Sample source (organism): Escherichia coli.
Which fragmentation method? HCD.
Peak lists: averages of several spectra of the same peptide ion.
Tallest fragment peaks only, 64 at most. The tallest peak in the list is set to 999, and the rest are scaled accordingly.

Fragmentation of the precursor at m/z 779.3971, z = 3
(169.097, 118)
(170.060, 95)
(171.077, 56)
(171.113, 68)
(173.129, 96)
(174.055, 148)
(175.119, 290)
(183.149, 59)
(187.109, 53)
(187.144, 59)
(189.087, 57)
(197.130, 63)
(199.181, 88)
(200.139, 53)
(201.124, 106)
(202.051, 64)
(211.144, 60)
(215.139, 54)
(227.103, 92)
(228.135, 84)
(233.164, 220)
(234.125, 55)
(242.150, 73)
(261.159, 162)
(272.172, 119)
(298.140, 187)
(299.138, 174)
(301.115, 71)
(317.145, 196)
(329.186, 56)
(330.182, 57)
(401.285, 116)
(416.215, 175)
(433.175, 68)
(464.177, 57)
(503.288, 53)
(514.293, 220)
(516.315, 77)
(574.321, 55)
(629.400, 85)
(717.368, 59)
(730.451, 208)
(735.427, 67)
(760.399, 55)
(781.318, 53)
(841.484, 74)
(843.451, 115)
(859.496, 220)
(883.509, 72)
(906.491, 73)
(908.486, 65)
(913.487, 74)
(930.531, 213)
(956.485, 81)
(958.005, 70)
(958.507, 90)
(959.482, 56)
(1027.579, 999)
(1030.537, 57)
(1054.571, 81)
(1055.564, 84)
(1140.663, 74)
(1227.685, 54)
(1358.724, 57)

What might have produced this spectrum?
- STQVYGQDVW[+31.9898]LPAETLDLIR, probability 0.99

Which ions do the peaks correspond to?
  175.119 y1
  401.285 y3
  516.315 y4
  629.400 y5
  730.451 y6
  859.496 y7
  930.531 y8
  1027.579 y9
  514.293 y9++
  1140.663 y10
  1358.724 y11
  189.087 b2
  317.145 b3
  416.215 b4
  841.484 y7-H2O
  171.077 b2-H2O
  299.138 b3-H2O
  169.097 internal PA
  183.149 internal LP-CO
  187.144 internal TL-CO
  197.130 internal TL-H2O
  200.139 internal QV-CO
  211.144 internal LP
  215.139 internal TL
  228.135 internal QV
  298.140 internal PAE
  301.115 internal GQD
  329.186 internal TQV
  433.175 internal DVW[+31.9898]
  464.177 internal YGQD

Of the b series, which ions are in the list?
b2, b3 and b4.

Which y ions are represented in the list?
y1, y3, y4, y5, y6, y7, y8, y9, y10 and y11.

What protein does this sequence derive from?
Isocitrate dehydrogenase [NADP] (icd, P08200), residues 74 to 93.